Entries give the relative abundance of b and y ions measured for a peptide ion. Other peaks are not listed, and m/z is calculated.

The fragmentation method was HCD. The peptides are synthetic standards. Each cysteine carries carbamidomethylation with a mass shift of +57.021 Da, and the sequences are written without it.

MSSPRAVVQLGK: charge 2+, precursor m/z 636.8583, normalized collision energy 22
147.113 52 y1
204.134 100 y2
317.218 72 y3
445.277 24 y4
478.753 38 b9 2+
484.306 20 y9 2+
527.822 23 y10 2+
535.295 16 b10 2+
563.805 21 b11 2+
828.440 44 b8
956.498 83 b9
1069.582 90 b10
1126.604 60 b11

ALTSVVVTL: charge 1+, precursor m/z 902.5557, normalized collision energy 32
185.128 40 b2
233.150 24 y2
286.176 74 b3
332.218 14 y3
373.208 19 b4
472.277 100 b5
571.345 86 b6
670.413 25 b7

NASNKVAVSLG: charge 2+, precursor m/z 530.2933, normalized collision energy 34
186.087 85 b2
189.123 100 y2
273.119 9 b3
276.155 25 y3
387.162 13 b4
392.719 11 b8 2+
515.257 25 b5
614.326 50 b6
685.363 71 b7
784.431 36 b8
787.467 12 y8
871.463 62 b9
874.499 33 y9

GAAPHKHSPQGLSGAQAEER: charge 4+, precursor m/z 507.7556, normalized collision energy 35
129.066 13 b2
175.119 18 y1
200.103 10 b3
252.624 3 y4 2+
304.162 39 y2
316.654 4 y5 2+
356.849 3 b11 3+
423.555 3 b13 3+
433.204 46 y3
434.215 12 b5
442.562 4 b14 3+
504.241 100 y4
506.260 8 b10 2+
508.927 5 b16 3+
534.770 20 b11 2+
562.310 3 b6
591.312 22 b12 2+
632.300 29 y5
634.828 16 b13 2+
663.339 73 b14 2+
698.858 43 b15 2+
699.369 34 b7
703.337 4 y6
760.358 7 y7
762.887 10 b16 2+
786.401 4 b8
847.390 26 y8

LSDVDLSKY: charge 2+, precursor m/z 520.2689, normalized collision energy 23
182.081 45 y1
201.123 82 b2
310.176 14 y2
316.150 38 b3
362.697 1 y6 2+
397.208 25 y3
415.219 21 b4
420.211 2 y7 2+
429.732 11 b8 2+
463.727 3 y8 2+
510.292 20 y4
530.246 19 b5
625.319 64 y5
643.330 11 b6
724.388 24 y6
730.362 10 b7
839.415 100 y7
858.457 19 b8
926.447 75 y8

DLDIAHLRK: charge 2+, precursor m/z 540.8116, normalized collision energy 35
147.113 100 y1
229.118 67 b2
303.214 9 y2
312.701 14 y5 2+
344.145 82 b3
369.243 28 y6 2+
416.298 17 y3
426.756 39 y7 2+
457.229 14 b4
483.298 18 y8 2+
553.357 44 y4
624.394 69 y5
737.478 22 y6
852.505 40 y7

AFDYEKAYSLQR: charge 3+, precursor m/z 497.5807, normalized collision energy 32
175.119 14 y1
208.634 1 y3 2+
219.113 23 b2
252.150 1 y4 2+
303.178 12 y2
334.140 9 b3
416.262 13 y3
433.248 34 y7 2+
497.769 15 y8 2+
503.294 47 y4
579.301 37 y9 2+
626.246 1 b5
636.815 86 y10 2+
666.357 65 y5
710.349 21 y11 2+
737.394 100 y6
754.341 3 b6
825.378 3 b7
865.489 38 y7
994.532 17 y8
1157.595 1 y9

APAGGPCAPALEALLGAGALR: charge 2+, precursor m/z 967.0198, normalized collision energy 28
169.097 10 b2
175.119 11 y1
240.134 6 b3
288.203 4 y2
297.156 5 b4
354.177 14 b5
416.262 11 y4
487.299 3 y5
544.320 21 y6
611.261 20 b7
657.404 12 y7
682.298 55 b8
770.488 7 y8
790.435 26 y16 2+
818.946 8 y17 2+
841.525 14 y9
847.456 7 y18 2+
850.388 4 b10
882.975 6 y19 2+
931.501 27 y20 2+
963.472 5 b11
970.568 13 y10
1083.652 8 y11
1092.514 4 b12
1154.689 3 y12
1251.742 100 y13
1276.635 3 b14
1322.779 14 y14
1389.719 6 b15
1482.810 3 y15
1517.778 3 b17
1579.862 14 y16
1636.884 3 y17
1693.905 5 y18
1764.943 4 y19

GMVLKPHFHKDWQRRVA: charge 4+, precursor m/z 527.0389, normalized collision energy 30
189.069 25 b2
288.138 14 b3
399.220 4 y9 3+
401.222 3 b4
408.235 31 y6 2+
448.242 11 y10 3+
465.749 2 y7 2+
493.929 7 y11 3+
526.280 69 y12 3+
529.796 10 y8 2+
568.978 41 y13 3+
598.326 20 y9 2+
606.673 57 y14 3+
639.695 100 y15 3+
645.842 8 b11 2+
671.860 16 y10 2+
683.376 4 y16 3+
740.389 9 y11 2+
788.916 86 y12 2+
815.464 2 y6
852.963 8 y13 2+

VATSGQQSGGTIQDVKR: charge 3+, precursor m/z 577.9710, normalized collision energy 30
171.113 42 b2
175.119 9 y1
259.158 2 y4 2+
272.160 9 b3
303.214 6 y2
379.730 3 y6 2+
402.282 6 y3
458.764 2 y8 2+
487.275 7 y9 2+
517.309 7 y4
530.791 17 y10 2+
544.273 2 b6
594.820 17 y11 2+
645.368 20 y5
658.849 6 y12 2+
687.360 50 y13 2+
730.876 55 y14 2+
758.452 6 y6
781.400 100 y15 2+
816.919 42 y16 2+
859.500 3 y7
916.521 4 y8
973.543 15 y9
1060.575 17 y10
1188.633 6 y11